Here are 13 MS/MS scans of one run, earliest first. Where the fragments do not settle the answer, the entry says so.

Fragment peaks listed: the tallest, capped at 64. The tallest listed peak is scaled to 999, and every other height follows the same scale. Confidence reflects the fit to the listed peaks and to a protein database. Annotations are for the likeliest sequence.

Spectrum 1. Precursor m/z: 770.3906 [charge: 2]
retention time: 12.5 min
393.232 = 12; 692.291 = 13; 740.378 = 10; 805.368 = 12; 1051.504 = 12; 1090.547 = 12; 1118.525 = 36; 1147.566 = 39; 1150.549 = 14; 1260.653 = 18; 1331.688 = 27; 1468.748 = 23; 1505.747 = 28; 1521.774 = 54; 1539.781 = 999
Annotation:
m/z 393.232: b4+
m/z 1090.547: y11+
m/z 1147.566: y12+
m/z 1260.653: y13+
m/z 1331.688: y14+
m/z 1468.748: y15+
m/z 1539.781: parent+
Possible sequences:
* AHAIGSGSEGALN(+0.98)NLK: tentative
* AHAIGSGSEGALNN(+0.98)LK: doubtful
The site of the modification is ambiguous.

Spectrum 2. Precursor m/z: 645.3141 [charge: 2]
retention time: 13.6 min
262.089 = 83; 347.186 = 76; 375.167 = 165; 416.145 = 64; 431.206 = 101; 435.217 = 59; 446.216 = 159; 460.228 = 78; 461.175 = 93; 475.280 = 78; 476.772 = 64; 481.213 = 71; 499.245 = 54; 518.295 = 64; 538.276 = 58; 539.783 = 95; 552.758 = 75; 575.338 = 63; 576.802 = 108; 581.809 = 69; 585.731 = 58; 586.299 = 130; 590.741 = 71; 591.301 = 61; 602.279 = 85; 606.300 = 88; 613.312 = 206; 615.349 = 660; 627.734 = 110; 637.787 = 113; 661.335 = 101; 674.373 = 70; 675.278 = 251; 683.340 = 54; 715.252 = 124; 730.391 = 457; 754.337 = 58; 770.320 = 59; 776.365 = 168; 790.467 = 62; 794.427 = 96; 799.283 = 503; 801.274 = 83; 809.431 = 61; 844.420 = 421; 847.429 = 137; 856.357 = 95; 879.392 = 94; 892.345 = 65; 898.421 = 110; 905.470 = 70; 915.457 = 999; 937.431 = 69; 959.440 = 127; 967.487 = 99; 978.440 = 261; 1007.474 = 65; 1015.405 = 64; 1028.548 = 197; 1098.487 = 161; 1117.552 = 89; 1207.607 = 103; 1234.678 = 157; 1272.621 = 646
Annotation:
m/z 262.089: b2+
m/z 375.167: b3+
m/z 518.295: y4+
m/z 613.312: parent-CH4SO++
m/z 615.349: y5+
m/z 675.278: b6+
m/z 844.420: y7+
m/z 856.357: b8-NH3+
m/z 898.421: y8-NH3+
m/z 915.457: y8+
m/z 1028.548: y9+
m/z 1098.487: b10-NH3+
Possible sequences:
* M(+15.99)NLANDPTIER: confident

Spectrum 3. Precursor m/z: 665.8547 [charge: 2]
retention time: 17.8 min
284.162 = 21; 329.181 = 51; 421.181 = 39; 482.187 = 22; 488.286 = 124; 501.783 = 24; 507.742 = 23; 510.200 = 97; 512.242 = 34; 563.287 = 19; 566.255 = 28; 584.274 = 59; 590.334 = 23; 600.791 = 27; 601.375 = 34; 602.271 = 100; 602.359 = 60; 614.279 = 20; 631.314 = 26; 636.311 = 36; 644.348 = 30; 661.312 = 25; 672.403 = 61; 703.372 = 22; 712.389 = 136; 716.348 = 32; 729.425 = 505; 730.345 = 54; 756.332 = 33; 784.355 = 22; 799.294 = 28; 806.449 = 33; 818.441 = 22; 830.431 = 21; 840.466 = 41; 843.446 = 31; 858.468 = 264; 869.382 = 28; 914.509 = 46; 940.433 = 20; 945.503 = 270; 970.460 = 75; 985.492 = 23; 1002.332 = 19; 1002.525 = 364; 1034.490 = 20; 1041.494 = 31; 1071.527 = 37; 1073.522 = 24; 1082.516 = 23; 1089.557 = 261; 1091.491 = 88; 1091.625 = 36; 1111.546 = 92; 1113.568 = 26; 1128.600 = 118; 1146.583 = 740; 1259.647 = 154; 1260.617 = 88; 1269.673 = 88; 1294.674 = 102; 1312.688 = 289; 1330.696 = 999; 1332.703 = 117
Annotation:
m/z 329.181: b4+
m/z 488.286: y4+
m/z 584.274: b7-H2O+
m/z 601.375: y5+
m/z 602.271: b7+
m/z 672.403: y6+
m/z 712.389: y7-NH3+
m/z 729.425: y7+
m/z 730.345: b9+
m/z 840.466: y8-H2O+
m/z 858.468: y8+
m/z 940.433: b11-NH3+
m/z 945.503: y9+
m/z 985.492: y10-NH3+
m/z 1002.525: y10+
m/z 1071.527: b12+
m/z 1089.557: y11+
m/z 1146.583: y12+
m/z 1259.647: y13+
m/z 1330.696: parent+
Possible sequences:
* AIGSGSEGALNNLK: confident

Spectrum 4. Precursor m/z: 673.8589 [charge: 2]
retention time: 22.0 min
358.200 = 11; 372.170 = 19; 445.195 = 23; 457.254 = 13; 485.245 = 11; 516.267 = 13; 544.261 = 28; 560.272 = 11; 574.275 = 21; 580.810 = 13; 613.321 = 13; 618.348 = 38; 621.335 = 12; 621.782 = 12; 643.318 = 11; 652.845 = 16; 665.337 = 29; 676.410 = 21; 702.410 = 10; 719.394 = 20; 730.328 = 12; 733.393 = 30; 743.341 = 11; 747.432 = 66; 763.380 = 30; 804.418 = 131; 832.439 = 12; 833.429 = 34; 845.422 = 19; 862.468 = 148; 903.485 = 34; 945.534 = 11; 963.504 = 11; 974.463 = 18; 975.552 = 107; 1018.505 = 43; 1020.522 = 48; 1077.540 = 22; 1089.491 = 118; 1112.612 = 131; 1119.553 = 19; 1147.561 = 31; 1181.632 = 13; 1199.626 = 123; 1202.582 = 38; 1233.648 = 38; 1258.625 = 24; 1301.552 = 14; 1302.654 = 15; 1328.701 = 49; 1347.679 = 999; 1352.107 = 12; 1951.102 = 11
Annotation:
m/z 372.170: b3+
m/z 485.245: b4+
m/z 665.337: parent-NH3++
m/z 676.410: y6+
m/z 747.432: y7+
m/z 845.422: y8-NH3+
m/z 862.468: y8+
m/z 975.552: y9+
m/z 1112.612: y10+
m/z 1181.632: y11-H2O+
m/z 1199.626: y11+
Possible sequences:
* FSHLDATTVLSR: confident

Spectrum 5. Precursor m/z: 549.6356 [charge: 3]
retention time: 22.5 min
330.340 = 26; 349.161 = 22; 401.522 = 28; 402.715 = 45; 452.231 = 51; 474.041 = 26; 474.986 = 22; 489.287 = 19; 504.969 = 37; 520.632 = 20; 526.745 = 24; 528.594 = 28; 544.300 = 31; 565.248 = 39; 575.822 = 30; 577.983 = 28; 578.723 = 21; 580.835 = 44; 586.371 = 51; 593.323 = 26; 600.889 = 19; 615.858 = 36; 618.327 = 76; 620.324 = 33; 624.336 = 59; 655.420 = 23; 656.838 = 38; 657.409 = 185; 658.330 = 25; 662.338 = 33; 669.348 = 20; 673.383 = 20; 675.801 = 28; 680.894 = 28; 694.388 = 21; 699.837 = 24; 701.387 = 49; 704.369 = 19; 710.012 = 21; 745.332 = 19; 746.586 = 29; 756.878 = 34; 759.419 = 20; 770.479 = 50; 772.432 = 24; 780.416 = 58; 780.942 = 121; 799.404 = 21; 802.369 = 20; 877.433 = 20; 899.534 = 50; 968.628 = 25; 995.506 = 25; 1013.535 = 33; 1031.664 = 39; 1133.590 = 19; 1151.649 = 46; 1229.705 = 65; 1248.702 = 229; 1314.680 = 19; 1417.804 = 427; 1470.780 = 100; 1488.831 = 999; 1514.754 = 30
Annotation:
m/z 349.161: internal PHN
m/z 520.632: y15+++
m/z 575.822: y10++
m/z 586.371: y5+
m/z 657.409: y6+
m/z 680.894: y12++
m/z 770.479: y7+
m/z 877.433: b9+
m/z 899.534: y8+
m/z 1133.590: y10-NH3+
m/z 1229.705: y11-H2O+
m/z 1417.804: y13+
m/z 1488.831: y14+
Possible sequences:
* SAAGLPHNEIAAQIVR: confident

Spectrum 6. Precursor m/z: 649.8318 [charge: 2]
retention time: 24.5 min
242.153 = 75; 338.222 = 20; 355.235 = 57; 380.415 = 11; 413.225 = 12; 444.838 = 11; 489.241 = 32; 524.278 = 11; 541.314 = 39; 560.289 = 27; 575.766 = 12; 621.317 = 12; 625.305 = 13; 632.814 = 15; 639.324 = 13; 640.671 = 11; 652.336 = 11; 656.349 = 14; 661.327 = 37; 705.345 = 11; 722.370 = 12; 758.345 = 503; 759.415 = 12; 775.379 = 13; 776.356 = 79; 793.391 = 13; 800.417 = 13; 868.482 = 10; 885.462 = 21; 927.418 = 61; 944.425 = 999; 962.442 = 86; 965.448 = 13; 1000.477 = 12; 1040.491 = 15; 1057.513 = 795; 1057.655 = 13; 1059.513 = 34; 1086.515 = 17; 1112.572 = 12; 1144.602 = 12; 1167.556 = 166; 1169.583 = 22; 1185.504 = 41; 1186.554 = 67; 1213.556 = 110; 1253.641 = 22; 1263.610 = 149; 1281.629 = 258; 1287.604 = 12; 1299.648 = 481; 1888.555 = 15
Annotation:
m/z 242.153: b2+
m/z 355.235: b3+
m/z 489.241: y4+
m/z 524.278: b4-NH3+
m/z 541.314: b4+
m/z 560.289: y5+
m/z 625.305: y6-H2O+
m/z 639.324: b5-NH3+
m/z 656.349: b5+
m/z 758.345: y7+
m/z 793.391: b7-NH3+
m/z 944.425: y8+
m/z 1040.491: y9-NH3+
m/z 1057.513: y9+
m/z 1167.556: y10-H2O+
Possible sequences:
* LQIWDT(-18.01)AGQER: leaning
* LQIWD(-18.01)TAGQER: doubtful
The site of the modification is ambiguous.

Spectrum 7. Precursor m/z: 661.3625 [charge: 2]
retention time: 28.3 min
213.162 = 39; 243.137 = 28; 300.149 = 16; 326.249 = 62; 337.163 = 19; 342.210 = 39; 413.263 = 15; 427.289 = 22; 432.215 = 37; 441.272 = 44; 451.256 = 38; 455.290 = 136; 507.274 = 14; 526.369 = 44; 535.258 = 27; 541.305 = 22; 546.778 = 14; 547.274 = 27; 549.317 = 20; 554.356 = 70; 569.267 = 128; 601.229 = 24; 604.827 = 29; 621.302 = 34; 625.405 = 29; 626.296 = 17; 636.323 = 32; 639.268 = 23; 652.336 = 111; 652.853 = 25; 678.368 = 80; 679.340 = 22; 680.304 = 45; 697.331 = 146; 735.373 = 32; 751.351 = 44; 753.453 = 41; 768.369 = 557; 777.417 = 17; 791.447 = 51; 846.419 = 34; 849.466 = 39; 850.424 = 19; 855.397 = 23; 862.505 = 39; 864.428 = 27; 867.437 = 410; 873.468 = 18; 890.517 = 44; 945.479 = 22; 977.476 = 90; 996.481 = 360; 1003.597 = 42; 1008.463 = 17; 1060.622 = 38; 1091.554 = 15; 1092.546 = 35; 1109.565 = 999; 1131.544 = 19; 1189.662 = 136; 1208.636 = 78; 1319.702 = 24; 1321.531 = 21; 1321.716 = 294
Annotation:
m/z 213.162: b2+
m/z 243.137: internal LE
m/z 326.249: b3+
m/z 337.163: internal AQH
m/z 432.215: y4+
m/z 441.272: internal VLEV
m/z 455.290: b4+
m/z 546.778: y10-NH3++
m/z 554.356: b5+
m/z 569.267: y5+
m/z 604.827: y11++
m/z 625.405: b6+
m/z 652.853: parent-NH3++
m/z 680.304: y6-NH3+
m/z 697.331: y6+
m/z 751.351: y7-NH3+
m/z 753.453: b7+
m/z 768.369: y7+
m/z 850.424: y8-NH3+
m/z 867.437: y8+
m/z 890.517: b8+
m/z 996.481: y9+
m/z 1003.597: b9+
m/z 1060.622: b10+
m/z 1091.554: y10-H2O+
m/z 1092.546: y10-NH3+
m/z 1109.565: y10+
m/z 1189.662: b11+
m/z 1208.636: y11+
m/z 1321.716: parent+
Possible sequences:
* IVLEVAQHLGEN: confident

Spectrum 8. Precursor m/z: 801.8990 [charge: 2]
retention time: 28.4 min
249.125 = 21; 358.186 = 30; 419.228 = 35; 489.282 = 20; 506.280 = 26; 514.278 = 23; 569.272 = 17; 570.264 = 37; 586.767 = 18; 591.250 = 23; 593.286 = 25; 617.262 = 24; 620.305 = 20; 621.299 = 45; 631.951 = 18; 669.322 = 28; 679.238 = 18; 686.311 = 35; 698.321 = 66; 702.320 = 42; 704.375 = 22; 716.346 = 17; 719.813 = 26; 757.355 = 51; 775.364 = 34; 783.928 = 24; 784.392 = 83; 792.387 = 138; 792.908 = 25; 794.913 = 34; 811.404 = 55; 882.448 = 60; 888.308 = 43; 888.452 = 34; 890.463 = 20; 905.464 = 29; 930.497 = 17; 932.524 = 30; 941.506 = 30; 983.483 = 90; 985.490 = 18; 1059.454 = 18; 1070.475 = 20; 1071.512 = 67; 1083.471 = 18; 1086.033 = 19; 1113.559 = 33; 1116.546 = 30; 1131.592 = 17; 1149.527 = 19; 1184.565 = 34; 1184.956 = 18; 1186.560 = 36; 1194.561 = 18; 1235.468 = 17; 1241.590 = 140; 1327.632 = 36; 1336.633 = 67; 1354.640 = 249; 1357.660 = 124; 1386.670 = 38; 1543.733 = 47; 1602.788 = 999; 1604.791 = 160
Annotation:
m/z 249.125: b2+
m/z 419.228: b4+
m/z 570.264: y4+
m/z 620.305: b6+
m/z 621.299: y11++
m/z 669.322: y12-NH3++
m/z 698.321: y5+
m/z 775.364: b8-NH3+
m/z 792.387: b8+
m/z 811.404: y6+
m/z 882.448: y7+
m/z 888.452: b9-NH3+
m/z 905.464: b9+
m/z 983.483: y8+
m/z 1184.565: y10+
m/z 1241.590: y11+
m/z 1336.633: y12-H2O+
m/z 1602.788: parent+
Possible sequences:
* TFIGNSTAIQEM(+15.99)FK: confident

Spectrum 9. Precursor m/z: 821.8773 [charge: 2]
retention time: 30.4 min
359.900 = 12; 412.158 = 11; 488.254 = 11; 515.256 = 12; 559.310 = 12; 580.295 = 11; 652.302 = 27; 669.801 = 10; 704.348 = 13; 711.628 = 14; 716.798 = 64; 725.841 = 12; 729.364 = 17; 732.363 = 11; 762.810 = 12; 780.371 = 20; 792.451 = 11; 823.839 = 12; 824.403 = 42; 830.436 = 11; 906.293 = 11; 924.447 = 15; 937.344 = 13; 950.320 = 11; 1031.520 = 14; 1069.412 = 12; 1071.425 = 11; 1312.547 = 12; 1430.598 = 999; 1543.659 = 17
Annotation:
m/z 652.302: y6+
m/z 780.371: y7+
m/z 1071.425: y9+
m/z 1430.598: y12+
m/z 1543.659: y13+
Possible sequences:
* VIPN(+0.98)FMC(+57.02)QGGDFTR: tentative

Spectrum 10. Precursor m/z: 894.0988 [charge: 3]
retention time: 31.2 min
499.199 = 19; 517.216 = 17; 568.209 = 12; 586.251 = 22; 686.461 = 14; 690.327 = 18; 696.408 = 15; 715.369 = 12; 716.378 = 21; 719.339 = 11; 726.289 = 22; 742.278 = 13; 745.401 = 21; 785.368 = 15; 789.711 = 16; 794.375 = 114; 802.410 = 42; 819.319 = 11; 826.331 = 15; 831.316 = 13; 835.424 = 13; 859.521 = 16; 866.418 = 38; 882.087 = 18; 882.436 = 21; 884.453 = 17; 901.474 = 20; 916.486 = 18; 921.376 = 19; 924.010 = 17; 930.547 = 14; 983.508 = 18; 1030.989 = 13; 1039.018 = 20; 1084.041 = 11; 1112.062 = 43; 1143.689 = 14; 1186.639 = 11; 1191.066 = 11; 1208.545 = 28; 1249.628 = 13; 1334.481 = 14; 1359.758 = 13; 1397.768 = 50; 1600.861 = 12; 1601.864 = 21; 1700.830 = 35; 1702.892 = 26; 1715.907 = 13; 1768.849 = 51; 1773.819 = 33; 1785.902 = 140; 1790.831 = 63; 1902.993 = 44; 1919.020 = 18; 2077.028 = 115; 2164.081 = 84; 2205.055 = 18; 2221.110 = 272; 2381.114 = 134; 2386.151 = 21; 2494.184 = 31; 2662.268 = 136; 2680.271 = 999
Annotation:
m/z 499.199: b5-H2O+
m/z 517.216: b5+
m/z 794.375: y22+++
m/z 831.316: b8-H2O+
m/z 916.486: y17++
m/z 1039.018: y19++
m/z 1191.066: y22++
m/z 1902.993: y18+
m/z 2077.028: y19+
m/z 2164.081: y20+
m/z 2221.110: y21+
m/z 2381.114: y22+
m/z 2494.184: y23+
m/z 2680.271: parent+
Possible sequences:
* EGIC(+57.02)GSC(+71.04)AMNIDGGNTLAC(+57.02)LSPIKK: tentative

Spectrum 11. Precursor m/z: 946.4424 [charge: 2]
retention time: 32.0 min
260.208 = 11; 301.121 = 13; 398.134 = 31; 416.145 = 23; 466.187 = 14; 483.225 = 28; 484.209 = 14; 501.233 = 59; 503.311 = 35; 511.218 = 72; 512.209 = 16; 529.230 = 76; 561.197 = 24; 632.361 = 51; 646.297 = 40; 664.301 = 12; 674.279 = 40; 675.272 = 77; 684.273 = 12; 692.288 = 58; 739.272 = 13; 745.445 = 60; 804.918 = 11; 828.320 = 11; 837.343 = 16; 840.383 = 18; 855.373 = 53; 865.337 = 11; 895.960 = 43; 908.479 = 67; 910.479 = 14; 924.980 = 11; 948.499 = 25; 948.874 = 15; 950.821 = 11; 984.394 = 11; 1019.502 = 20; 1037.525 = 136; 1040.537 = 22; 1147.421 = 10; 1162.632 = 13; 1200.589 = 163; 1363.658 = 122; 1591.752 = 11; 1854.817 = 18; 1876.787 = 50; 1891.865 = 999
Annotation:
m/z 398.134: b4-H2O+
m/z 416.145: b4+
m/z 501.233: a5+
m/z 503.311: y5+
m/z 511.218: b5-H2O+
m/z 529.230: b5+
m/z 632.361: y6+
m/z 674.279: b6-H2O+
m/z 675.272: b6-NH3+
m/z 692.288: b6+
m/z 745.445: y7+
m/z 837.343: b7-H2O+
m/z 908.479: y8+
m/z 984.394: b8+
m/z 1019.502: y9-H2O+
m/z 1037.525: y9+
m/z 1147.421: b9+
m/z 1200.589: y10+
m/z 1363.658: y11+
m/z 1591.752: y13+
m/z 1891.865: parent+
Possible sequences:
* EGNDLYYEM(+31.99)IESGVIK: fairly confident

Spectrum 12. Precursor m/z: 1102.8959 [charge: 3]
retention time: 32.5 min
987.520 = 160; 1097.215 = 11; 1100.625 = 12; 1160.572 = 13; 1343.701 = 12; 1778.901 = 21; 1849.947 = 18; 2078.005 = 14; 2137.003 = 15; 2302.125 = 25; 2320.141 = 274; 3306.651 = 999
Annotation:
m/z 987.520: y9+
m/z 1097.215: parent-NH3+++
m/z 1100.625: y10+
m/z 1160.572: b23++
m/z 1343.701: y13+
m/z 1778.901: b17+
m/z 2302.125: b23-H2O+
m/z 2320.141: b23+
m/z 3306.651: parent+
Possible sequences:
* LSDPLPRPYPNDEAAAAANN(+0.98)GAIPPDLSLM(+15.99)AK: tentative

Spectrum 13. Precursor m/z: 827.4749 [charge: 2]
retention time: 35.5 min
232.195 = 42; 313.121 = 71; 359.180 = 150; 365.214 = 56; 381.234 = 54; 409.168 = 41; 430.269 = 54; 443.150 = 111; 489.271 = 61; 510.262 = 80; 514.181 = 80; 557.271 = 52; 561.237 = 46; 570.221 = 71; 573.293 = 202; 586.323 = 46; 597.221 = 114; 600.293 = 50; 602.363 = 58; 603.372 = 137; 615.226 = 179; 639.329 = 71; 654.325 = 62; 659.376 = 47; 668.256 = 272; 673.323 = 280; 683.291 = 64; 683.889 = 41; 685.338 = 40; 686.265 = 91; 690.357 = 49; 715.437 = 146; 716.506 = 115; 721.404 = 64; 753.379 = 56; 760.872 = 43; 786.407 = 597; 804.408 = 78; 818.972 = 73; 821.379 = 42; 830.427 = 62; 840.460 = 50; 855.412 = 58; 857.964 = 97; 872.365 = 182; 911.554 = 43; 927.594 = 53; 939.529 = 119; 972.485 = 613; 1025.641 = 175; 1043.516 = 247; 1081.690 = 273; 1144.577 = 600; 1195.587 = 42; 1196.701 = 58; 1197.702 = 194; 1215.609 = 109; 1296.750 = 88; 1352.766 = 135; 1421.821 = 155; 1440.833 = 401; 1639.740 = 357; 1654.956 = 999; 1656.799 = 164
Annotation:
m/z 489.271: y4+
m/z 573.293: b6+
m/z 602.363: y5+
m/z 715.437: y6+
m/z 818.972: parent-NH3++
m/z 840.460: b9+
m/z 927.594: y8+
m/z 939.529: b10+
m/z 1081.690: y10+
m/z 1196.701: y11+
m/z 1352.766: y13+
m/z 1421.821: y14-H2O+
Possible sequences:
* TISGVN(+0.98)GPLVILENVK: leaning

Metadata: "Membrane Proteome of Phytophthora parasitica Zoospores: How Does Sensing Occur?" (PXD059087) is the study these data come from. The sample was obtained from Phytophthora nicotianae. Flagella and cell bodies separated, membrane proteins enriched (Mem-PER kit), SDS-PAGE gel bands trypsin-digested, C18 desalted; nanoElute C18 Aurora column, timsTOF Pro, positive DDA-PASEF, PEAKS label-free quantification. Digested with trypsin. Instrument = timsTOF Pro.